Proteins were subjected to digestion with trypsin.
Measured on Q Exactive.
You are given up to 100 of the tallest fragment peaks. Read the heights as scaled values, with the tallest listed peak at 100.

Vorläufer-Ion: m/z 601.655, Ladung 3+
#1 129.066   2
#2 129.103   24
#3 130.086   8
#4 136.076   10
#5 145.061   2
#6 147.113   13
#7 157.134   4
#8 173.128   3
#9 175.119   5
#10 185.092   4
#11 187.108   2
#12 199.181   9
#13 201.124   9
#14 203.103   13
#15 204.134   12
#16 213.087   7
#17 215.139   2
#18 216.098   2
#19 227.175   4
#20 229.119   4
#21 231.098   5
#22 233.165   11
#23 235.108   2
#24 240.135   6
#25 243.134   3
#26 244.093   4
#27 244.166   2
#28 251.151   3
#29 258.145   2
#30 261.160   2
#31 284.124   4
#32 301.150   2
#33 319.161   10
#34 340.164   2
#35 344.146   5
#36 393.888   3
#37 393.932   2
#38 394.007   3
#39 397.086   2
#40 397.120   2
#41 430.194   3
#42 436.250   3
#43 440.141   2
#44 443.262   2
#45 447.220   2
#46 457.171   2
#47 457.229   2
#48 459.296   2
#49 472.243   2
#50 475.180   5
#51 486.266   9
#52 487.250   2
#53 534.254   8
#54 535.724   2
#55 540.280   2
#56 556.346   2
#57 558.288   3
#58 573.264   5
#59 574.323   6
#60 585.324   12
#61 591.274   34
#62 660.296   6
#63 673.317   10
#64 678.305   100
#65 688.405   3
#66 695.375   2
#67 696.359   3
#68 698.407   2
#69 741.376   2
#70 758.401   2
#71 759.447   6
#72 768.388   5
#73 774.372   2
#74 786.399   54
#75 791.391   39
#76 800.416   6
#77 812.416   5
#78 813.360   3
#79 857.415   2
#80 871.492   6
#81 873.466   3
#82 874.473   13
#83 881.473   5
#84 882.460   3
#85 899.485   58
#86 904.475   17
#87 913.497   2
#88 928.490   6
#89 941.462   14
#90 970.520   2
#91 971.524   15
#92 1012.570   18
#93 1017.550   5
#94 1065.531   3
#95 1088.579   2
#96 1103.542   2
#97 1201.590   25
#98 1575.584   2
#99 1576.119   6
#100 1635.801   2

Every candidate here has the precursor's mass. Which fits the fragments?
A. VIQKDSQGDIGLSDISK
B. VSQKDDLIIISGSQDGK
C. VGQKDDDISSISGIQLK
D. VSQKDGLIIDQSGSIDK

Choose B, VSQKDDLIIISGSQDGK. Per candidate, the matched b and y ions number 1 for A, 18 for B, 1 for C and 4 for D.

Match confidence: very strong, 99%
Identified fragments:
- y1-H2O, 129.10
- y1-NH3, 130.09
- int(SG), 145.06
- y1, 147.11
- int(IS-CO), 173.13
- b2, 187.11
- int(LI-CO), 199.18
- int(IS), 201.12
- y2, 204.13
- int(SQ), 216.10
- int(LI), 227.18
- int(DL), 229.12
- int(ISG-H2O), 240.14
- int(QD), 244.09
- int(ISG), 258.15
- y3-H2O, 301.15
- y3, 319.16
- int(DDL), 344.15
- y4-NH3, 430.19
- b4, 443.26
- y4, 447.22
- int(DDLI), 457.23
- int(KDDL), 472.24
- y5, 534.25
- b5-H2O, 540.28
- b5, 558.29
- y6-H2O, 573.26
- y6, 591.27
- y7-H2O, 660.30
- b6, 673.32
- y7, 678.31
- a7, 758.40
- b7-H2O, 768.39
- b7, 786.40
- y8, 791.39
- b15^2, 800.42
- a8, 871.49
- b8-H2O, 881.47
- b8-NH3, 882.46
- b8, 899.49
- y9, 904.48
- b9, 1012.57
- y10, 1017.55
Another precursor seems to contribute: TEPDAIDQLAK, 2+, precursor 600.81. Ions: b2 231.10, y4 459.30, y5 574.32, y8 873.47, y9 970.52